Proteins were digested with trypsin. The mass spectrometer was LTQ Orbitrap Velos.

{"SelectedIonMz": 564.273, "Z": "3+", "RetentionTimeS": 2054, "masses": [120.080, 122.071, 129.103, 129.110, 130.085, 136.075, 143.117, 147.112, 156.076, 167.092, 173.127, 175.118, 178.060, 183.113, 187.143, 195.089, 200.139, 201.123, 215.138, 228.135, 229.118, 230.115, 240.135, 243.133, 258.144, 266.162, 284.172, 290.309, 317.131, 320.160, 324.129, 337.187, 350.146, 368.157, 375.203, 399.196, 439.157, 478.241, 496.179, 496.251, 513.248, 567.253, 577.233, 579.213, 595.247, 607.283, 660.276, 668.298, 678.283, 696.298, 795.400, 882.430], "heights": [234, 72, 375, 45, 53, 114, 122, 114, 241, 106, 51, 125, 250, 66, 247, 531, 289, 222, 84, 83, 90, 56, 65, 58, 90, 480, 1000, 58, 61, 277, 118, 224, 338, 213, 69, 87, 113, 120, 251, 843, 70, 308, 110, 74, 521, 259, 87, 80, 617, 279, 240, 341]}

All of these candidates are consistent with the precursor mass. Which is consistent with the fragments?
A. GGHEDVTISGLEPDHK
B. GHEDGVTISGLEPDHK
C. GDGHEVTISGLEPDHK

It's B: GHEDGVTISGLEPDHK.

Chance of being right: 0.99
Assignments: 147.112 [y_1] | 284.172 [y_2] | 399.196 [y_3] | 496.251 [y_4] | 795.400 [y_7] | 882.430 [y_8] | 195.089 [b_2] | 324.129 [b_3] | 439.157 [b_4] | 496.179 [b_5] | 595.247 [b_6] | 696.298 [b_7] | 129.103 [y_1-H2O] | 130.085 [y_1-NH3] | 266.162 [y_2-H2O] | 478.241 [y_4-H2O] | 607.283 [y_5-H2O] | 577.233 [b_6-H2O] | 678.283 [b_7-H2O] | 167.092 [a_2] | 567.253 [a_6] | 668.298 [a_7] | 173.127 [internal VT-CO] | 183.113 [internal VT-H2O] | 187.143 [internal TI-CO] | 201.123 [internal VT] | 215.138 [internal TI] | 240.135 [internal GVT-H2O] | 243.133 [internal LE] | 258.144 [internal GVT] | 350.146 [internal PDH]